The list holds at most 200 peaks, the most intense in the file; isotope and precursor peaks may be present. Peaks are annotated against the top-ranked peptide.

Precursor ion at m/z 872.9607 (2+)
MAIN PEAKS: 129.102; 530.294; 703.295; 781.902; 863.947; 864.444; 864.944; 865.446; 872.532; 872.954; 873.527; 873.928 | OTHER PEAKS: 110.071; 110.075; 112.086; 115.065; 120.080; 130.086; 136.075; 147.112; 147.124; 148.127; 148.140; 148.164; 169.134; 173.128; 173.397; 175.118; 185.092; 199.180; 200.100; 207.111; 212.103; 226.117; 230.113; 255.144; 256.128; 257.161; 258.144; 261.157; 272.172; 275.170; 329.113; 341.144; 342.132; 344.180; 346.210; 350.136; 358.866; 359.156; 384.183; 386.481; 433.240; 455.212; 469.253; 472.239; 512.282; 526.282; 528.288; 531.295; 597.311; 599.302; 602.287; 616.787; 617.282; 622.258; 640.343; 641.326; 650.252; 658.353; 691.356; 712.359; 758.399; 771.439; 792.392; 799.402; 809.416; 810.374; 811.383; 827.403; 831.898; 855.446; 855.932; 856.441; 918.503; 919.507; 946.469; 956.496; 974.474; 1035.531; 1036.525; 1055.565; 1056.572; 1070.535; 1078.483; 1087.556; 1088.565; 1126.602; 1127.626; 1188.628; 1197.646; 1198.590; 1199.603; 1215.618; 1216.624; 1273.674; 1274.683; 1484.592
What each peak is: [(872.954, "precursor++"), (864.444, "precursor-NH3++"), (864.944, "precursor-NH3++ M+1"), (530.294, "y5"), (863.947, "precursor-H2O++"), (129.102, "y1-H2O"), (865.446, "precursor-NH3++ M+2"), (1126.602, "y10"), (1055.565, "y9"), (147.112, "y1"), (1198.590, "b10-NH3"), (531.295, "y5 M+1"), (110.071, "Imm-H"), (1215.618, "b10"), (641.326, "y6-NH3"), (918.503, "y8"), (1056.572, "y9 M+1"), (455.212, "b4-NH3"), (275.170, "y2"), (258.144, "y2-NH3"), (1273.674, "y11"), (359.156, "b3"), (1216.624, "b10 M+1"), (974.474, "b8"), (433.240, "y4"), (658.353, "y6"), (346.210, "y3"), (1199.603, "b10-NH3 M+1"), (1070.535, "b9-NH3"), (472.239, "b4"), (342.132, "b3-NH3"), (341.144, "b3-H2O"), (771.439, "y7"), (602.287, "b5-NH3"), (1087.556, "b9"), (230.113, "b2"), (827.403, "b7"), (257.161, "y2-H2O"), (919.507, "y8 M+1"), (120.080, "Imm-F"), (640.343, "y6-H2O"), (528.288, "y9++"), (1088.565, "b9 M+1"), (130.086, "y1-NH3"), (599.302, "b10-H2O++"), (185.092, "int(PS)"), (758.399, "y13++"), (1274.683, "y11 M+1"), (226.117, "int(QP)"), (256.128, "int(PSA)"), (512.282, "y5-H2O"), (212.103, "b2-H2O"), (810.374, "b7-NH3"), (344.180, "int(TEL)"), (811.383, "b7-NH3 M+1"), (469.253, "int(LFAH)"), (691.356, "b12-H2O++")]
Rank 1: QTELFAHFIQPSAQK
Probability correct: 90%
Calculated mass: 1743.8944 Da
Mass error: +7.1 ppm
Share of listed intensity explained: 56%
Bonds covered: 13 of 14
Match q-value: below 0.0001
Protein: SWI/SNF-related matrix-associated actin-dependent regulator of chromatin subfamily A member 1 (SMARCA1, P28370)
Position in protein: 101-115
Species: Homo sapiens
Residues whose order the peaks leave open: Q1-T2

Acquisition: Derived from Homo sapiens. Conditions of this sample: strain: HaCaT; material: keratinocyte cell lysate; medium: DMEM with 10% fetal bovine serum. The peptides result from digestion with trypsin. Fragmentation: HCD; instrument: Orbitrap Fusion.